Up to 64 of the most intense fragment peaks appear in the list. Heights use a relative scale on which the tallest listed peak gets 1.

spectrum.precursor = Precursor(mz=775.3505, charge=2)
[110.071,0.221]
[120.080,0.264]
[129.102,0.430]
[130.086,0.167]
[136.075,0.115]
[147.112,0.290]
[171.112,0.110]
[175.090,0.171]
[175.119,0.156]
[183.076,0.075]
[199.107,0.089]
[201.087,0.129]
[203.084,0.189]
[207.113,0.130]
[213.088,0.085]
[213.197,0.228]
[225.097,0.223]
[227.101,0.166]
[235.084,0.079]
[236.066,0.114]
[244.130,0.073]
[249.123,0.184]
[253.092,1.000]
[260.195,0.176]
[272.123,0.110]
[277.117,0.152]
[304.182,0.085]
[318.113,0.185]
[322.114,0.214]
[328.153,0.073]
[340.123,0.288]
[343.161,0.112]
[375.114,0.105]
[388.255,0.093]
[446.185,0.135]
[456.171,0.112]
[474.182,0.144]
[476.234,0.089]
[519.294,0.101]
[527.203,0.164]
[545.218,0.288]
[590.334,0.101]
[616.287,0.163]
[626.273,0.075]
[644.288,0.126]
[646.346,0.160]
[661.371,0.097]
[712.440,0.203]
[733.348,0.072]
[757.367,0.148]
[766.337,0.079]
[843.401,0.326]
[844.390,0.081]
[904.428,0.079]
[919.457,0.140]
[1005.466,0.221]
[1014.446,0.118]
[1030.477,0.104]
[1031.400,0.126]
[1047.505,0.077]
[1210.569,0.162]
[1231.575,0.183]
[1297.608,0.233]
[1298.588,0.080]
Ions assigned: 147.112 y1 +K | 260.195 y2 +L | 388.255 y3 +Q | 519.294 y4 +M | 590.334 y5 +A | 661.371 y6 +A | 919.457 y8 +EE | 1047.505 y9 +Q | 1210.569 y10 +Y | 1297.608 y11 +S | 253.092 b2 +DH | 340.123 b3 +S | 1031.400 b9 | 129.102 y1-H2O | 130.086 y1-NH3 | 1030.477 y9-NH3 | 235.084 b2-H2O | 322.114 b3-H2O | 225.097 a2 | 766.337 parent-H2O++ | 272.123 internal EAA | 110.071 immonium H | 136.075 immonium Y
First choice: DHSYQEEAAMQLK
Confidence in the match: high, 99%
Lower-ranked matches: none close
Mods: none
Elemental formula: C65H100N18O24S
Monoisotopic mass: 1548.6879 Da
Precursor error: -0.9 ppm
Explained intensity: 44%
Source protein: Myelin-oligodendrocyte glycoprotein (MOG, Q29ZQ1)
Location: 129-141
Measured neutral mass: 1548.686 Da
Order taken from the database: D1-H2

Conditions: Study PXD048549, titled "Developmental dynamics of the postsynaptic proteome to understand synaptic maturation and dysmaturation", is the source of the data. Organisms in this study: Callithrix jacchus and Mus musculus. Protein digestion was performed with trypsin. Acquisition: HCD on Q Exactive HF-X.